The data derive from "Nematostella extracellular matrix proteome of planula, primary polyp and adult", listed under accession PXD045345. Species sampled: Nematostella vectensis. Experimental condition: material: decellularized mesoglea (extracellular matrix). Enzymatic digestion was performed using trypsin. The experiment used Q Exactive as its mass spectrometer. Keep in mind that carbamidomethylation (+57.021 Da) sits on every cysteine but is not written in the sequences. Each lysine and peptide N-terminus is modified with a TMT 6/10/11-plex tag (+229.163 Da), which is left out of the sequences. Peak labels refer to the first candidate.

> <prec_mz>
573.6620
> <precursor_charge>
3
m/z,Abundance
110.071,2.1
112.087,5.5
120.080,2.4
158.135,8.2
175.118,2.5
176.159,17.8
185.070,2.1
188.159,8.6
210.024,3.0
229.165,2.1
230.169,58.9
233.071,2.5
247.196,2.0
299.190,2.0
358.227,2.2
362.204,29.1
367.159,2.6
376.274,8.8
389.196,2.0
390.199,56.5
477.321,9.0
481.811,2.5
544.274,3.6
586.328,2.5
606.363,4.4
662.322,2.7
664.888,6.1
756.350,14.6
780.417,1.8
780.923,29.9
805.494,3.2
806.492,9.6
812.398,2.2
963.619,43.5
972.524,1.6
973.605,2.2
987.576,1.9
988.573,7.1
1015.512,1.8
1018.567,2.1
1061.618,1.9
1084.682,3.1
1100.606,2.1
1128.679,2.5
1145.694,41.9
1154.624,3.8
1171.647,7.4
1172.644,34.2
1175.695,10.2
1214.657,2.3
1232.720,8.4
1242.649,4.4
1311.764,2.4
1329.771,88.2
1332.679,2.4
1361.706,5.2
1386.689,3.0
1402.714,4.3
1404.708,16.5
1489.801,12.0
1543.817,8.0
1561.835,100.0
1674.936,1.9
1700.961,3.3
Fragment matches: 1329.771 y8, 230.169 tag ion, 390.199 b1, 963.619 y4, 362.204 a1, 756.350 b5, 1175.695 y6, 477.321 y2, 376.274 y1, 1232.720 y7, 606.363 y3, 1242.649 b7, 544.274 b3, 367.159 internal-PGPD, 1311.764 y8-H2O, 1214.657 a7, 1061.618 y5-NH3
Candidate peptides: {"CPGPDKETK": "99%"}
PTMs: only the fixed ones | Chemical formula: C66[13C]12H130N15[15N]3O22S | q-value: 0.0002 | Source protein: Uncharacterized protein (NEMVEDRAFT_v1g110258, A7S9R3) | Precursor neutral mass: 1717.964 Da | Stretches of unproven order: P4-D5